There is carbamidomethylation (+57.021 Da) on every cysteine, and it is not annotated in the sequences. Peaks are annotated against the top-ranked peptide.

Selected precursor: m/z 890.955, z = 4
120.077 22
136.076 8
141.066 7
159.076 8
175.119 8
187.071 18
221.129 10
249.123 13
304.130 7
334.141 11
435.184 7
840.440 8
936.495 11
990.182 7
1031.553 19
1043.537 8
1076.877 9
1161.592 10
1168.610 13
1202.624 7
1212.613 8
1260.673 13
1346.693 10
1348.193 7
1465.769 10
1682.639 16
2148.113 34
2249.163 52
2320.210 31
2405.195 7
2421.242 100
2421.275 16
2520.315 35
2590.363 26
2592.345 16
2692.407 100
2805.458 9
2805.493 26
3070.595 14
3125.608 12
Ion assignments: 175.119 y1, 1031.553 y9, 1168.610 y10, 1465.769 y13, 2148.113 y19, 2249.163 y20, 2320.210 y21, 2421.242 y22, 2520.315 y23, 1260.673 y23²⁺, 2692.407 y25, 1346.693 y25²⁺, 2805.493 y26, 990.182 y27³⁺, 187.071 b2, 334.141 b3, 435.184 b4, 1202.624 y22-NH3²⁺, 159.076 a2, 221.129 internal-FT-CO, 249.123 internal-FT, 136.076 imm Y
Rank 1: GEFTGTYITAVTATS[Dehydrated]NEIKESPLHGTQNTINKR
Estimated probability: 10%
Other possibilities: GEFTGTYITAVTATSNE[Dehydrated]IKESPLHGTQNTINKR (prob. 10%); GEFTGTYITAVTATSNEIKE[Dehydrated]SPLHGTQNTINKR (prob. 10%); something unlisted (prob. 70%)
The fragments leave the site open.

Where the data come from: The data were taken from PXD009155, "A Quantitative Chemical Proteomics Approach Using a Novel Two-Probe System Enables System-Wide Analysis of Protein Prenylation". The study covers Homo sapiens and Mus musculus. Proteins were digested with trypsin. MS instrument: Q Exactive.